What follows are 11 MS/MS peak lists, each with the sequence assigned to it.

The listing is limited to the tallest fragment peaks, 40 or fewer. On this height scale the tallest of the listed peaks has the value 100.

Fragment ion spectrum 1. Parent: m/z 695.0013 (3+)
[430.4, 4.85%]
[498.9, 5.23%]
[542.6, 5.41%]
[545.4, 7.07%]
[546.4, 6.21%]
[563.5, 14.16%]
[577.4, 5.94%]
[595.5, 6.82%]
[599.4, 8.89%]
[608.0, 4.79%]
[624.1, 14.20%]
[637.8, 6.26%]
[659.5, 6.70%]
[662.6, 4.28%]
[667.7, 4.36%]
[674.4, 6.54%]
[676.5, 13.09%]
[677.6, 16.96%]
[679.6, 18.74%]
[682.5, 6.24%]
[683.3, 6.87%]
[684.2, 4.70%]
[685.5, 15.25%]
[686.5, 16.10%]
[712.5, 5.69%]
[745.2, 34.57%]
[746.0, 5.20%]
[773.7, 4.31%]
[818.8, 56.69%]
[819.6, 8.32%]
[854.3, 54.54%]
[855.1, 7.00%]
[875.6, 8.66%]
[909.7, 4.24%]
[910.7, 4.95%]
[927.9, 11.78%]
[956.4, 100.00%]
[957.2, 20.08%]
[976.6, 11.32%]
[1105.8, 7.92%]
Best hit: TAGFAFIEYSSPQEAHTAR
Confidence in the match: confident
Lower-ranked matches: none
Modified residues: none
Calculated monoisotopic mass: 2081.9807 Da
Precursor error: +0.7 ppm
Bond coverage: 8 of 18
Neutral mass: 2081.982 Da
Order not shown by the fragments: T1-A2, I7-E8, S11-R19
Identified fragments: y9²⁺ (498.9); y10²⁺ (542.6); b6-H2O (577.4); y11²⁺ (624.1); y12-H2O²⁺ (679.6); y13²⁺ (745.2); y14²⁺ (818.8); y15²⁺ (854.3); y16²⁺ (927.9); y17²⁺ (956.4)

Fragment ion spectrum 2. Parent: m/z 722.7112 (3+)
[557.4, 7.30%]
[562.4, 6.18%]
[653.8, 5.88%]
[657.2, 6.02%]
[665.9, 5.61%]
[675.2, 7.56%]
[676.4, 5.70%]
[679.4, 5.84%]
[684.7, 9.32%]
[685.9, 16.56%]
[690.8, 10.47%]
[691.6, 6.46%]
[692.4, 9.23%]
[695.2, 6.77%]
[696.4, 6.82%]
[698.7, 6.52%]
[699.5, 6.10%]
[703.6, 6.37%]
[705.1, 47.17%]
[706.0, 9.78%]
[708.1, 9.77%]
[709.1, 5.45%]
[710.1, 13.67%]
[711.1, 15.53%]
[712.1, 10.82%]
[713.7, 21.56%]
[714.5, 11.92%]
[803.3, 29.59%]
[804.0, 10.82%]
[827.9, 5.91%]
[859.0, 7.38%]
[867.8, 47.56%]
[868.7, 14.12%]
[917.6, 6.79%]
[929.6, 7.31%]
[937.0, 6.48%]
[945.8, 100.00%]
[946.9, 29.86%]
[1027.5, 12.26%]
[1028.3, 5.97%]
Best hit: IYGVEPTESNVLSGGKPGPHK
Confidence in the match: fairly confident
Lower-ranked matches: none
Modified residues: none
Calculated monoisotopic mass: 2165.1117 Da
Precursor error: +0.0 ppm
Bond coverage: 4 of 20
Neutral mass: 2165.112 Da
Order not shown by the fragments: G3-V4, P6-K21
Identified fragments: b5 (562.4); y16²⁺ (803.3); y17²⁺ (867.8); y19²⁺ (945.8); y20²⁺ (1027.5)

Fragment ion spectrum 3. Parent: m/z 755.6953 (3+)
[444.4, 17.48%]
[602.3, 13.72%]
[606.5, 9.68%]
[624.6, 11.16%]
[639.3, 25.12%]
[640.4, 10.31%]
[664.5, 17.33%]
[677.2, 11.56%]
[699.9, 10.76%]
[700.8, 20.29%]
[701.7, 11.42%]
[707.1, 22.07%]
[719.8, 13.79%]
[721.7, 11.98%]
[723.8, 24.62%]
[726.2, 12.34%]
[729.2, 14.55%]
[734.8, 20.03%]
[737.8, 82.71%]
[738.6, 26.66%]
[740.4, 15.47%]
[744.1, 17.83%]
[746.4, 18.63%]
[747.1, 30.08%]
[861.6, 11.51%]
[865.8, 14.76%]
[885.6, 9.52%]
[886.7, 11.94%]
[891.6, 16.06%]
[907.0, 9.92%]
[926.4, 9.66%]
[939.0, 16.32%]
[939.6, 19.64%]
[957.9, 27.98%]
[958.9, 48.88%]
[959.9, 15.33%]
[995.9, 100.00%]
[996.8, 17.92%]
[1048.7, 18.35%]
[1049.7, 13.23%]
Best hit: FQIM(+15.99)STEEIDEHLTAISER
Confidence in the match: fairly confident
Lower-ranked matches: none
Modified residues: oxidation on M4
Calculated monoisotopic mass: 2264.0631 Da
Precursor error: +0.4 ppm
Bond coverage: 5 of 18
Neutral mass: 2264.064 Da
Order not shown by the fragments: F1-Q2, S5-E7, E8-E11, H12-R19
Identified fragments: y12²⁺ (707.1); y15²⁺ (865.8); y8 (926.4); y16²⁺ (939.0); y17²⁺ (995.9)

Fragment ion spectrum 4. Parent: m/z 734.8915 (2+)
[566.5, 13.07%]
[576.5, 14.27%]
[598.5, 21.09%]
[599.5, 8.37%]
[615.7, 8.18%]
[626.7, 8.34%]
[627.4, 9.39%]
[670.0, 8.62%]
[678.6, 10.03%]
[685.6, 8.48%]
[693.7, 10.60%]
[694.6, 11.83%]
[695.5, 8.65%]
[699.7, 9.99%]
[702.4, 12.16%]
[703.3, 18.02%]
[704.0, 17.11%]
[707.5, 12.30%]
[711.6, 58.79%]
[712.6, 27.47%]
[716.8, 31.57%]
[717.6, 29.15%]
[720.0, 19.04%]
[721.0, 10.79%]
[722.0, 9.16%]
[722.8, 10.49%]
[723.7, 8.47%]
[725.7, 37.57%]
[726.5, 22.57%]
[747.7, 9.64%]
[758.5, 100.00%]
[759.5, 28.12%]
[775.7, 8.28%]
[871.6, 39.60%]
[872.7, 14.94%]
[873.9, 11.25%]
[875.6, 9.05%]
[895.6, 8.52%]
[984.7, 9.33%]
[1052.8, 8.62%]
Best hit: LDQQLLPEQAASR
Confidence in the match: fairly confident
Lower-ranked matches: none
Modified residues: none
Calculated monoisotopic mass: 1467.7682 Da
Precursor error: +0.2 ppm
Bond coverage: 4 of 12
Neutral mass: 1467.768 Da
Order not shown by the fragments: D2-Q4, P7-R13
Identified fragments: b5 (598.5); b5 isotope (599.5); y12²⁺ (678.6); b6-NH3 (694.6); b6 (711.6); b6 isotope (712.6); parent-H2O²⁺ (725.7); y7 (758.5); y7 isotope (759.5); y8 (871.6); y8 isotope (872.7); y9 (984.7)

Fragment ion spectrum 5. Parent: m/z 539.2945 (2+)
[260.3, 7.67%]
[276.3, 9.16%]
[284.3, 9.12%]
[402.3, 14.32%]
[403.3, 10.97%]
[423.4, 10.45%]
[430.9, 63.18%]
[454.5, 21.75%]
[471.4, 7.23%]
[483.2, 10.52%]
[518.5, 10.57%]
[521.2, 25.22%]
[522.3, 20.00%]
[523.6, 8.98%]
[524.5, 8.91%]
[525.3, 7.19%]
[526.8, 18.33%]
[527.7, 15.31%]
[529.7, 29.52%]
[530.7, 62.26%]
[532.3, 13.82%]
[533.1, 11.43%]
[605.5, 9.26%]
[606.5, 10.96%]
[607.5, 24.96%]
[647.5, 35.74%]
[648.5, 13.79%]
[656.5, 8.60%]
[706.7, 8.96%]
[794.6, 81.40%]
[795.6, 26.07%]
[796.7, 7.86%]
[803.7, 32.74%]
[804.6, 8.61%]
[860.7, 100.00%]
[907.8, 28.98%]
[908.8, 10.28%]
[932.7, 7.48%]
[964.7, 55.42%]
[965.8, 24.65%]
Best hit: IGLFEEELK
Confidence in the match: confident
Lower-ranked matches: none
Modified residues: none
Calculated monoisotopic mass: 1076.5754 Da
Precursor error: -0.9 ppm
Bond coverage: 6 of 8
Neutral mass: 1076.574 Da
Order not shown by the fragments: L8-K9
Identified fragments: y2 (260.3); b3 (284.3); y7²⁺ (454.5); y8²⁺ (483.2); y4 (518.5); parent-H2O²⁺ (530.7); y5 (647.5); y5 isotope (648.5); y6 (794.6); y6 isotope (795.6); y7 (907.8); y7 isotope (908.8); y8 (964.7); y8 isotope (965.8)

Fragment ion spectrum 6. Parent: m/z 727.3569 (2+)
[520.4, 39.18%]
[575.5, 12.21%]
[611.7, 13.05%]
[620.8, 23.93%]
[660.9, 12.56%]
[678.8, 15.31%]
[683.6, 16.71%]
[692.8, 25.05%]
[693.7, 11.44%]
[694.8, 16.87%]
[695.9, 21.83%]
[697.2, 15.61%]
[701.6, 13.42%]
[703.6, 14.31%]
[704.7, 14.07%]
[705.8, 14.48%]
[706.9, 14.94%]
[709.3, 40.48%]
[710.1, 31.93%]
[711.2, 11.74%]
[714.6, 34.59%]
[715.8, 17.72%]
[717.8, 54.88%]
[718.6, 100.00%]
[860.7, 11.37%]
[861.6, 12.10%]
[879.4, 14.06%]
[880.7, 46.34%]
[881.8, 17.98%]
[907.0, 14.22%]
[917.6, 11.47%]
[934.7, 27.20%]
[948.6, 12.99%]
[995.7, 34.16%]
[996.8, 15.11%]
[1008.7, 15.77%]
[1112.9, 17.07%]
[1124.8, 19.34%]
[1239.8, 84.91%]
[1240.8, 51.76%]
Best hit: TLDEDGTFESVIK
Confidence in the match: confident
Lower-ranked matches: none
Modified residues: none
Calculated monoisotopic mass: 1452.6984 Da
Precursor error: +0.6 ppm
Bond coverage: 6 of 12
Neutral mass: 1452.699 Da
Order not shown by the fragments: T1-L2, G6-F8, S10-K13
Identified fragments: y5 (575.5); parent-H2O²⁺ (718.6); b8 (879.4); y8 (880.7); y8 isotope (881.8); y9 (995.7); y9 isotope (996.8); b9 (1008.7); y10 (1124.8); y11 (1239.8); y11 isotope (1240.8)

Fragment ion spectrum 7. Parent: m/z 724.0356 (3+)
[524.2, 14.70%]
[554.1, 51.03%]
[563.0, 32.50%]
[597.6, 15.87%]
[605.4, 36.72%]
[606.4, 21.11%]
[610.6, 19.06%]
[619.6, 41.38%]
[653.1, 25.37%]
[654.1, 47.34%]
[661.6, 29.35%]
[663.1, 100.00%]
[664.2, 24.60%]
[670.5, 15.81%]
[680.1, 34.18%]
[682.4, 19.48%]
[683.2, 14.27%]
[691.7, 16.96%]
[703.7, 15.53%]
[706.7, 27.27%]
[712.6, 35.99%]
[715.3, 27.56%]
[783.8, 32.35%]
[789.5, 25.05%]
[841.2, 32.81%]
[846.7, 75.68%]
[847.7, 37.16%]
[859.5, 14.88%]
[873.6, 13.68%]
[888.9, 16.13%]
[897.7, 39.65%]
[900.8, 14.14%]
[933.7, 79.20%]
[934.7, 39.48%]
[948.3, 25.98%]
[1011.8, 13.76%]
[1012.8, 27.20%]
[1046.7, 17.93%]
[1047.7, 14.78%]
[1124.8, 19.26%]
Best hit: GGELTHDEATIISGALDLTEK
Confidence in the match: confident
Lower-ranked matches: none
Modified residues: none
Calculated monoisotopic mass: 2169.0801 Da
Precursor error: +2.2 ppm
Bond coverage: 9 of 20
Neutral mass: 2169.085 Da
Order not shown by the fragments: G1-I11, A15-L16
Identified fragments: y10²⁺ (524.2); b11-H2O²⁺ (554.1); b11²⁺ (563.0); y5 (605.4); b12-H2O²⁺ (610.6); b12²⁺ (619.6); b13-H2O²⁺ (654.1); b13²⁺ (663.1); b14-H2O²⁺ or a7 (682.4); b14²⁺ (691.7); b16²⁺ (783.8); y7 (789.5); b17²⁺ (841.2); y8 (846.7); y8 isotope (847.7); b18²⁺ (897.7); y9 (933.7); y9 isotope (934.7); b19²⁺ (948.3); b20²⁺ (1012.8); y10 (1046.7); y10 isotope (1047.7); b11 (1124.8)

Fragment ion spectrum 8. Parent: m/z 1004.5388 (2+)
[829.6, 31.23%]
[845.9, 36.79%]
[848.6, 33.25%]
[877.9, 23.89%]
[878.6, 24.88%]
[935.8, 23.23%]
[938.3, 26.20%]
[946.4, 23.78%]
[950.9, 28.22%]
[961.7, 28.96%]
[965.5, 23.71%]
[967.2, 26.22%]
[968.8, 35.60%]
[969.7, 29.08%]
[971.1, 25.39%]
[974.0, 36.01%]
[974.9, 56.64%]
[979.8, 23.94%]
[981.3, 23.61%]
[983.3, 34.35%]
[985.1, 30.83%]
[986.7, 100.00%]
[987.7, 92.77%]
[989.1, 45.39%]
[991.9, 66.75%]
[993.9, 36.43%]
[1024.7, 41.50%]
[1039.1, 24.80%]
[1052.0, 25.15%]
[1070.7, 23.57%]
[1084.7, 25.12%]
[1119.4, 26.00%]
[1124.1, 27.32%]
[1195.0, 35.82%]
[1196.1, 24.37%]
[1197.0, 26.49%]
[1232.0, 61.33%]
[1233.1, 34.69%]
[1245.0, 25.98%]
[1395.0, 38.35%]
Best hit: GM(+15.99)GAPLATVAVFNAVLFASR
Confidence in the match: fairly confident
Lower-ranked matches: none
Modified residues: oxidation on M2
Calculated monoisotopic mass: 2007.0612 Da
Precursor error: +0.9 ppm
Bond coverage: 5 of 19
Neutral mass: 2007.063 Da
Order not shown by the fragments: G1-A7, T8-V9, N13-R20
Identified fragments: y8 (877.9); y9 (1024.7); y10 (1124.1); y11 (1195.0); y11 isotope (1196.1); y13 (1395.0)

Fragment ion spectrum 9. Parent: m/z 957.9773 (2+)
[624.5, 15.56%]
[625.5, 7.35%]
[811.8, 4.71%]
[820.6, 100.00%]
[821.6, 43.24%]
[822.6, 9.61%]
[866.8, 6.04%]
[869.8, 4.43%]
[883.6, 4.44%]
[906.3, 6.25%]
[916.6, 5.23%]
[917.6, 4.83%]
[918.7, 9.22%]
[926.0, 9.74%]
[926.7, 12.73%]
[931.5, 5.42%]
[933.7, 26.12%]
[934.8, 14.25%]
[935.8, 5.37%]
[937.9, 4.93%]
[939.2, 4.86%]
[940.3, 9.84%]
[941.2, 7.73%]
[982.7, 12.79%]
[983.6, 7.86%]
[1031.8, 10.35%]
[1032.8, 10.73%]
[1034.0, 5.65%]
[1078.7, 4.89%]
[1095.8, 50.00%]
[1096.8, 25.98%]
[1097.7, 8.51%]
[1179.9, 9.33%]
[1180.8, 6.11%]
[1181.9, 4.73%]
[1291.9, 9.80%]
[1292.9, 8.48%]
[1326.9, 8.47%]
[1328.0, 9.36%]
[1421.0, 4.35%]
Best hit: LAM(+15.99)QEFM(+15.99)VLPVGASSFR
Confidence in the match: fairly confident
Lower-ranked matches: none
Modified residues: oxidation on M3 and oxidation on M7
Calculated monoisotopic mass: 1913.9379 Da
Precursor error: +1.1 ppm
Bond coverage: 6 of 16
Neutral mass: 1913.940 Da
Order not shown by the fragments: L1-E5, P10-V11, G12-R17
Identified fragments: y6 (624.5); y6 isotope (625.5); y8 (820.6); y8 isotope (821.6); b7 (883.6); y9-NH3 (916.6); y9 (933.7); y9 isotope (934.8); b8 (982.7); b8 isotope (983.6); y10 (1032.8); y10 isotope (1034.0); b9-NH3 (1078.7); b9 (1095.8); b9 isotope (1096.8); y11 (1179.9); y11 isotope (1180.8); b11 (1291.9); b11 isotope (1292.9); y12 (1326.9)

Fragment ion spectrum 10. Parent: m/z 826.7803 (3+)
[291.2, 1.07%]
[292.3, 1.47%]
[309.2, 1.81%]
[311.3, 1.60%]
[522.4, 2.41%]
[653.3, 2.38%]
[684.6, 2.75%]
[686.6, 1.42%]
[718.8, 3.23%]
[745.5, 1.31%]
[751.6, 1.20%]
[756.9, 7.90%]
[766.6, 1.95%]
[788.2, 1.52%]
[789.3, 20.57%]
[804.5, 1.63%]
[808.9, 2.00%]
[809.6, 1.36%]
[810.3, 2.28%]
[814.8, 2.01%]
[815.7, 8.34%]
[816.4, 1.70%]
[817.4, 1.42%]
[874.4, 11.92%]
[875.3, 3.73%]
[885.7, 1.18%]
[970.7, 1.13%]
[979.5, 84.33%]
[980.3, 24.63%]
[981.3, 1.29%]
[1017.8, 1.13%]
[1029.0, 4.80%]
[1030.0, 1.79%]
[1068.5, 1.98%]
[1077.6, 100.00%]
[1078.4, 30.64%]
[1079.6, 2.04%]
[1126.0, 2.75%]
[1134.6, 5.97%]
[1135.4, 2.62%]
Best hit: NPNPVPIPLVDIEYLIESDGRK
Confidence in the match: fairly confident
Lower-ranked matches: none
Modified residues: none
Calculated monoisotopic mass: 2477.3166 Da
Precursor error: +1.0 ppm
Bond coverage: 5 of 21
Neutral mass: 2477.319 Da
Order not shown by the fragments: N1-P2, P6-I7, P8-K22
Identified fragments: b5 (522.4); y15²⁺ (874.4); y18²⁺ (1029.0); y19²⁺ (1077.6); y20²⁺ (1134.6)

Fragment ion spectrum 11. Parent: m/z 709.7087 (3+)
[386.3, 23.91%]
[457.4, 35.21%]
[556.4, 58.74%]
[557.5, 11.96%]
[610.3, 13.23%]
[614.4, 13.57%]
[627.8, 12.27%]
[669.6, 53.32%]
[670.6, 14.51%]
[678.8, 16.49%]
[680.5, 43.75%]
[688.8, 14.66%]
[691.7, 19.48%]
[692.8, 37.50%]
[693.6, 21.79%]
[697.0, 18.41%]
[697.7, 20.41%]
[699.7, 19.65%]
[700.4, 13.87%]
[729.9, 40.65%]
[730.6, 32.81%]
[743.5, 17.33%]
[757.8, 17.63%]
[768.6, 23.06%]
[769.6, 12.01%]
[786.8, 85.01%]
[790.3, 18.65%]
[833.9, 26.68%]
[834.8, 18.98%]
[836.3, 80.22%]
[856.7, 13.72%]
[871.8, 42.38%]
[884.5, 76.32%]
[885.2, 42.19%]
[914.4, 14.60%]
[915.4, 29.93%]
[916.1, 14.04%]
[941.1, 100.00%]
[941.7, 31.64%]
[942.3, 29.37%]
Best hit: AGELTAAELENLM(+15.99)VIVANPR
Confidence in the match: fairly confident
Lower-ranked matches: none
Modified residues: oxidation on M13
Calculated monoisotopic mass: 2126.1042 Da
Precursor error: +0.1 ppm
Bond coverage: 8 of 19
Neutral mass: 2126.104 Da
Order not shown by the fragments: A1-A7, E10-M13, N18-R20
Identified fragments: y3 (386.3); y4 (457.4); y5 (556.4); y5 isotope (557.5); b7 (614.4); y6 (669.6); y6 isotope (670.6); b13²⁺ (680.5); y12²⁺ (692.8); b14²⁺ (729.9); b8 (743.5); y13²⁺ (757.8); y7 (768.6); y7 isotope (769.6); b15²⁺ (786.8); b16²⁺ (836.3); b9 (856.7); b17²⁺ (871.8)

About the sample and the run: The sample comes from Selaginella moellendorffii. The enzyme used for digestion was trypsin. Spectra were acquired on Orbitrap Fusion Lumos. Expect fragment mass errors of up to 0.5 m/z.